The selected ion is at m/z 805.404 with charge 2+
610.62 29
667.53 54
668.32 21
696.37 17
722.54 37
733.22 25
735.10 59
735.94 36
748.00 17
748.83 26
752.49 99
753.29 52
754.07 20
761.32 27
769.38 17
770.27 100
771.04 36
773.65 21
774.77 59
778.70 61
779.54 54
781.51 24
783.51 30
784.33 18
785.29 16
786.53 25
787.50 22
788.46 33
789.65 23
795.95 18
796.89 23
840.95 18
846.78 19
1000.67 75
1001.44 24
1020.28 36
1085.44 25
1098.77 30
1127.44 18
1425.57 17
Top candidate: unassigned

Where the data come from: The sample: material: liver. The peptides result from digestion with trypsin. The method of fragmentation was CID. Expect fragment mass errors of up to 0.5 m/z.